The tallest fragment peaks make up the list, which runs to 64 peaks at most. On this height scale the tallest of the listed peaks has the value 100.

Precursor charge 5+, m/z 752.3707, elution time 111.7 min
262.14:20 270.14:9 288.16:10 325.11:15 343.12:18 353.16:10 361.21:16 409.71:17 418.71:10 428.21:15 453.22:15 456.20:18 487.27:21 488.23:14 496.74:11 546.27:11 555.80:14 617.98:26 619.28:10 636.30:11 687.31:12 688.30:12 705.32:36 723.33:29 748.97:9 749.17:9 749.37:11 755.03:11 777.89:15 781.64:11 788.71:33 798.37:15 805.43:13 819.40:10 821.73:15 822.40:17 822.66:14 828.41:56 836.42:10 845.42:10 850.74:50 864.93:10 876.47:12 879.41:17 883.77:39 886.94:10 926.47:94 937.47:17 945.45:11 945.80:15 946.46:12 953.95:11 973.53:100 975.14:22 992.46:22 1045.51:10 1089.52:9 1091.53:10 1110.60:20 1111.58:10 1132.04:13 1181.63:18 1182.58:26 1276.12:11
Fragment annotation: no ion series assigned
Candidates: no confident match
Neutral mass: 3756.817 Da

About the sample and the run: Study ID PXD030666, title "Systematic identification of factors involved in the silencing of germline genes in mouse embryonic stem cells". Biological source: Mus musculus. Recorded for this sample: material: embryonic stem cells; genotype: Usp7 knockout; treatment: anti-USP7 immunoprecipitation; extract: USP7 immunoprecipitate. Peptides were produced with trypsin as the protease. The instrument was Q Exactive Plus.